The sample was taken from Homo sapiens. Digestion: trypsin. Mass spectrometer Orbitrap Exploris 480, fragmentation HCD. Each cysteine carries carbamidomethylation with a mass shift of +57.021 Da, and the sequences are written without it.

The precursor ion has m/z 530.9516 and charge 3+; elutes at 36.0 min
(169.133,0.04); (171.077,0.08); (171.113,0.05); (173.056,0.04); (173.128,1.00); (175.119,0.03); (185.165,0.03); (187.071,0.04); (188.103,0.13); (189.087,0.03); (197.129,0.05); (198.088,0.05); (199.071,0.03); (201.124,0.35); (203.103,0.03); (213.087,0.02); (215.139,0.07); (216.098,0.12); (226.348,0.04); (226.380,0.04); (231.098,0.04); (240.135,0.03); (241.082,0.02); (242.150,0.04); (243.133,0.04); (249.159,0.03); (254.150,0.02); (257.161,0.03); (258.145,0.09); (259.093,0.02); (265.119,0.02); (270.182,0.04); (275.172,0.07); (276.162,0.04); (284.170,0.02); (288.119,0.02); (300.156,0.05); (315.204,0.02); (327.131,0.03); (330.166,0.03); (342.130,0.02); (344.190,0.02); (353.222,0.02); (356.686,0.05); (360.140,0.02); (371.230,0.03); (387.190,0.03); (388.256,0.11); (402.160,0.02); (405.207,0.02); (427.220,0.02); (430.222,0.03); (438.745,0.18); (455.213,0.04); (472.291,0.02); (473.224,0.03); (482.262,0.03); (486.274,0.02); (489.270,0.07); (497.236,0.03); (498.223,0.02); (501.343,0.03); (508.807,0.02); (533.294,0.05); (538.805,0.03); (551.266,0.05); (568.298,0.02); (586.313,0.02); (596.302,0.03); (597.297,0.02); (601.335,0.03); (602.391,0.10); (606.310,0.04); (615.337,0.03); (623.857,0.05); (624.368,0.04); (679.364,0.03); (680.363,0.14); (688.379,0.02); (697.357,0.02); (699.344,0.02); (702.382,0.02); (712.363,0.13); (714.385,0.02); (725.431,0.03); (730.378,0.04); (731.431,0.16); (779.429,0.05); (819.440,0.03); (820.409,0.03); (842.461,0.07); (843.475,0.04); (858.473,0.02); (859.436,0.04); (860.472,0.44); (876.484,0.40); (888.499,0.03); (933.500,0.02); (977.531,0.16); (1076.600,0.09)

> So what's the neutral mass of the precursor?
Computed: 1589.833 Da. Method: (m/z − 1.00728) × 3.

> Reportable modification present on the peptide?
Negative.

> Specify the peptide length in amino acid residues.
14 amino acid residues.

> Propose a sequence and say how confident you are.
NTEGIVTPVFKEEK
Certainty: high

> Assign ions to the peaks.
876.484 y7, 438.745 y7^2+, 977.531 y8, 680.363 y5, 188.103 a2, 216.098 b2, 1076.600 y9, 258.145 y2-H2O, 489.270 y8^2+, 779.429 y6, 300.156 internal-EGI, 198.088 b2-H2O, 623.857 y11^2+, 533.294 y4, 270.182 internal-GIV, 730.378 internal-PVFKEE, 199.071 b2-NH3, 203.103 y3^2+, 371.230 internal-GIVT, 538.805 y9^2+, 497.236 b5-H2O, 327.131 b3-H2O, 387.190 y3-H2O, 615.337 y11-NH3^2+, 601.335 internal-PVFKE, 596.302 b6-H2O, 472.291 internal-PVFK, 288.119 internal-TEG, 688.379 y12^2+, 697.357 b7-H2O, 498.223 b5-NH3, 858.473 y7-H2O, 402.160 b4
Further peaks fit a co-eluting peptide: SLEETIIQK (2+), giving 201.124 b2, 275.172 y2, 330.166 b3, 388.256 y3, 501.343 y4, 602.391 y5, 731.431 y6, 860.472 y7